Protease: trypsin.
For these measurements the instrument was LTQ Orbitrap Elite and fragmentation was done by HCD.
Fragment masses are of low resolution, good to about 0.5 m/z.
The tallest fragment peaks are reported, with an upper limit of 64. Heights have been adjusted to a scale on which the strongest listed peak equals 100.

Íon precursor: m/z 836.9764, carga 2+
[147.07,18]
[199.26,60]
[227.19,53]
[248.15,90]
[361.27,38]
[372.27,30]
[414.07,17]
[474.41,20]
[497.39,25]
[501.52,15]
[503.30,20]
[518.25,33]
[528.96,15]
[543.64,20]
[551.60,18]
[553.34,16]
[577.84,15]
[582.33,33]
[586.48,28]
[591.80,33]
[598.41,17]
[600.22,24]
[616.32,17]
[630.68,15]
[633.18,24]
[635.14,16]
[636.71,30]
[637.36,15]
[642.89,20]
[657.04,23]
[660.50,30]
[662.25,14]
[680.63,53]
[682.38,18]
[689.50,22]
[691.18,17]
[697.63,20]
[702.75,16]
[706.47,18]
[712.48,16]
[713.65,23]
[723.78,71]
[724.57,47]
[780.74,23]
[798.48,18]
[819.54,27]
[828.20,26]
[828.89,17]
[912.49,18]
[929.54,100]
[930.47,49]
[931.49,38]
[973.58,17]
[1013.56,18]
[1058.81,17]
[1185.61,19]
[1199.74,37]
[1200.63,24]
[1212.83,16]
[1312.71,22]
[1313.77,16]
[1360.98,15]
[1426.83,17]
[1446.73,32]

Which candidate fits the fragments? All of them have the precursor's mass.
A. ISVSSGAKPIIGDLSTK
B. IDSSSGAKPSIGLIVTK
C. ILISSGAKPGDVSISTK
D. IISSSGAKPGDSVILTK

IISSSGAKPGDSVILTK (D). The counts of b and y ions that match are 8 for A, 6 for B, 8 for C and 22 for D.

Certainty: secure
Annotated peaks: {"147.07": "y1", "248.15": "y2", "361.27": "y3", "474.41": "y4", "660.50": "y6", "929.54": "y9", "1185.61": "y12", "680.63": "y14 2+", "1446.73": "y15", "723.78": "y15 2+", "780.74": "y16 2+", "227.19": "b2", "616.32": "b7", "1013.56": "b11", "1199.74": "b13", "1312.71": "b14", "657.04": "b14 2+", "713.65": "b15 2+", "912.49": "y9-NH3", "598.41": "b7-H2O", "199.26": "a2", "828.20": "p-H2O 2+", "930.47": "y9 isotope", "1200.63": "b13 isotope", "1313.77": "b14 isotope"}